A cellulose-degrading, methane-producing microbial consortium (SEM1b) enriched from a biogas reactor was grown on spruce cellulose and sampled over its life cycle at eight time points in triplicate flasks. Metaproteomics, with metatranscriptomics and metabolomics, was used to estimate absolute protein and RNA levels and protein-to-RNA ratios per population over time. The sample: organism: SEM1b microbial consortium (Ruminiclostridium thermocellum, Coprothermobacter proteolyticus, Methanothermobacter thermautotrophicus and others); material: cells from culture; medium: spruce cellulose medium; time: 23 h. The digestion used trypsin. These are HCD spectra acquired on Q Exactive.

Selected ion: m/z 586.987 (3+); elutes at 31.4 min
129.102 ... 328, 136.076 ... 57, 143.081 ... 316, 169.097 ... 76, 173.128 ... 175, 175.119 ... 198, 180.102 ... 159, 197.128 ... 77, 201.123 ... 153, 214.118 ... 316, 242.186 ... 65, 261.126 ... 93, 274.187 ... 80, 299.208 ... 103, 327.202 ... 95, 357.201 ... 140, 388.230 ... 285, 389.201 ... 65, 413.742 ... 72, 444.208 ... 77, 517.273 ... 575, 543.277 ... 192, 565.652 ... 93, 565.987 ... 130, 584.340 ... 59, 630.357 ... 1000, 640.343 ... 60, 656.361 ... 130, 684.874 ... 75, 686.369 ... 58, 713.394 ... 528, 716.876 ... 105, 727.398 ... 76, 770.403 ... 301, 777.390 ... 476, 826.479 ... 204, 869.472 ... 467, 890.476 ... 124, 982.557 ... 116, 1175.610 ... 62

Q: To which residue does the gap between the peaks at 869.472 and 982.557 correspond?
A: Gap 113.085: leucine or isoleucine (L/I), residue mass 113.084.

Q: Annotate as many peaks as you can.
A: 175.119 y1 +R, 274.187 y2 +V, 388.230 y3 +N, 517.273 y4 +E, 630.357 y5 +L, 777.390 y6 +M[+15.9949], 389.201 y6++, 890.476 y7 +L, 1175.610 y10 +GEV, 716.876 y12++ +KE, 143.081 b2 +AA, 214.118 b3 +A, 327.202 b4 +L, 584.340 b6 +KE, 770.403 b8 +GE, 869.472 b9 +V, 982.557 b10 +L, 686.369 b13++ +M[+15.9949]LE, 713.394 y6-CH4SO, 357.201 y6-CH4SO++, 826.479 y7-CH4SO, 684.874 y12-CH4SO++, 299.208 a4, 565.652 parent-CH4SO+++, 242.186 internal-LK, 261.126 internal-LM[+15.9949], 444.208 internal-KEGE, 565.987 parent-CH4SO+++ 13C

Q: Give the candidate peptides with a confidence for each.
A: AAALKEGEVLM[+15.9949]LENVR, 0.99